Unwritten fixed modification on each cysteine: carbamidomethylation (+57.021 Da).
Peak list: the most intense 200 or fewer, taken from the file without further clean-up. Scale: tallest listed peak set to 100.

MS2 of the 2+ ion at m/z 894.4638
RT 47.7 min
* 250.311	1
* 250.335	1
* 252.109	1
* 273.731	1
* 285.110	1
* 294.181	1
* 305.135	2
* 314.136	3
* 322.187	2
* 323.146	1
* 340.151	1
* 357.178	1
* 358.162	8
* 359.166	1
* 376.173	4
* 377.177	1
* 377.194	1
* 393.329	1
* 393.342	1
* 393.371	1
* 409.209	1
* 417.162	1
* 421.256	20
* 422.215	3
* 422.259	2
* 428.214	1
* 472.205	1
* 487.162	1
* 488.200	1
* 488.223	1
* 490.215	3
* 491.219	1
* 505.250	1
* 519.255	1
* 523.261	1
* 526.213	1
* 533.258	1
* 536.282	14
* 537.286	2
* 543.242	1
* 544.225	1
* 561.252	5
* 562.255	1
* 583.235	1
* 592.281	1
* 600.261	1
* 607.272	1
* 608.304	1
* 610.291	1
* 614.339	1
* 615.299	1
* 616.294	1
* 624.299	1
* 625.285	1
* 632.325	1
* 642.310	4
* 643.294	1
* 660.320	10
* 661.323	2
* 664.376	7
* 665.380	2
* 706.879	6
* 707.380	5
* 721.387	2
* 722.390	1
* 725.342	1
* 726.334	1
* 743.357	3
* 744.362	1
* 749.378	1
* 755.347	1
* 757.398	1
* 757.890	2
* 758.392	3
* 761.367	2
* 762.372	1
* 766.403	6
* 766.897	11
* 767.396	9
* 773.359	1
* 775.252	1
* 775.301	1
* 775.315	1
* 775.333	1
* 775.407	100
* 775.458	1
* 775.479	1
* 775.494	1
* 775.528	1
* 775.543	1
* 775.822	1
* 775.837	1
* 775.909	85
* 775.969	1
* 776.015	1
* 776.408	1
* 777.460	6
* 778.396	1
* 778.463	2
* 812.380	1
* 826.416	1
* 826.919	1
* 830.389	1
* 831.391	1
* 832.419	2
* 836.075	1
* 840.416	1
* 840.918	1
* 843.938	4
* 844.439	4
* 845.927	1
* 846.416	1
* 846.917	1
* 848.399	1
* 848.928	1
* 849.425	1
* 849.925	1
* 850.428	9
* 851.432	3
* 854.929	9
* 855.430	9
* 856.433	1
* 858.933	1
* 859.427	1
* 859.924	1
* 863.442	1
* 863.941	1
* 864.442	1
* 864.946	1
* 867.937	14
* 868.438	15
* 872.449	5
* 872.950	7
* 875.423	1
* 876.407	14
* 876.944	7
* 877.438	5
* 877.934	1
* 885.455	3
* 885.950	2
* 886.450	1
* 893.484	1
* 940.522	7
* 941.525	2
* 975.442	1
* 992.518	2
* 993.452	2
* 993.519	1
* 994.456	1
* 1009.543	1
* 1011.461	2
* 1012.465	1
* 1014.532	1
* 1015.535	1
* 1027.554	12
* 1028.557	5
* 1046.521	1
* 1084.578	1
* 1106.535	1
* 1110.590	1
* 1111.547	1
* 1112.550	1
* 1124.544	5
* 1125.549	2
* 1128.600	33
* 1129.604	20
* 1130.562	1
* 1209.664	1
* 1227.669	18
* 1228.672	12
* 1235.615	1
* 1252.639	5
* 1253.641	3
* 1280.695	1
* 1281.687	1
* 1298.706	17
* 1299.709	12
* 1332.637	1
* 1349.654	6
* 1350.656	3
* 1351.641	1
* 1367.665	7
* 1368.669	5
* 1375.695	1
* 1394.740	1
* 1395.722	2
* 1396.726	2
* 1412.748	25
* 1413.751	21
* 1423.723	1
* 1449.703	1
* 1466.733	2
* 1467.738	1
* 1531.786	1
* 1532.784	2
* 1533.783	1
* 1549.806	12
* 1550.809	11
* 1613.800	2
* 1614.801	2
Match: THHNAVTSYLKDVFR
Confidence: near certain, 99%
PTMs: none | Error: +0.9 ppm | Share of listed intensity explained: 68% | Order taken from the database: none
Explained peaks: 775.407 [y13++] | 1128.600 [y9] | 1412.748 [y12] | 1413.751 [y12 isotope] | 421.256 [y3] | 1129.604 [y9 isotope] | 1227.669 [y10] | 1298.706 [y11] | 536.282 [y4] | 1549.806 [y13] | 1027.554 [y8] | 1228.672 [y10 isotope] | 1299.709 [y11 isotope] | 1550.809 [y13 isotope] | 766.897 [y13-NH3++] | 660.320 [b6] | 767.396 [y13-NH3++ isotope] | 358.162 [b3-H2O] | 1367.665 [b12] | 940.522 [y7] | 664.376 [y5] | 766.403 [y13-H2O++] | 777.460 [y6] | 706.879 [y12++] | 1349.654 [b12-H2O] | 561.252 [b5] | 1124.544 [b10] | 1028.557 [y8 isotope] | 1368.669 [b12 isotope] | 707.380 [y12++ isotope] | 1252.639 [b11] | 843.938 [y14++] | 642.310 [b6-H2O] | 844.439 [y14++ isotope] | 376.173 [b3] | 1253.641 [b11 isotope] | 490.215 [b4] | 743.357 [b7-H2O] | 422.215 [int. HNAV] | 885.455 [parent-H2O++] | 1350.656 [b12-H2O isotope] | 1125.549 [b10 isotope] | 941.525 [y7 isotope] | 1011.461 [b9] | 885.950 [parent-H2O++ isotope] | 661.323 [b6 isotope] | 422.259 [y3 isotope] | 761.367 [b7] | 537.286 [y4 isotope] | 1395.722 [y12-NH3] | 1396.726 [y12-NH3 isotope] | 1613.800 [b14] | 993.452 [b9-H2O] | 778.463 [y6 isotope] | 1614.801 [b14 isotope] | 322.187 [y2] | 1532.784 [y13-NH3] | 665.380 [y5 isotope] | 1466.733 [b13] | 632.325 [a6] | 1467.738 [b13 isotope] | 848.399 [b8] | 543.242 [b5-H2O] | 643.294 [b6-NH3] | 1012.465 [b9 isotope] | 1533.783 [y13-NH3 isotope] | 830.389 [b8-H2O] | 1110.590 [y9-H2O] | 323.146 [int. HNA] | 562.255 [b5 isotope] | 1394.740 [y12-H2O] | 252.109 [int. HN] | 886.450 [parent-H2O++ 2nd isotope] | 744.362 [b7-H2O isotope] | 519.255 [y4-NH3] | 359.166 [b3-H2O isotope] | 994.456 [b9-H2O isotope] | 533.258 [a5] | 491.219 [b4 isotope] | 1106.535 [b10-H2O] | 1531.786 [y13-H2O] | 472.205 [b4-H2O] | 1009.543 [y8-H2O] | 1280.695 [y11-H2O] | 1449.703 [b13-NH3] | 762.372 [b7 isotope] | 377.177 [b3 isotope] | 544.225 [b5-NH3] | 1235.615 [b11-NH3] | 614.339 [y10++] | 831.391 [b8-H2O isotope] | 1209.664 [y10-H2O]

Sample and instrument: The digest was prepared with trypsin. The fragmentation method was CID, and the measurements were made on LTQ Orbitrap.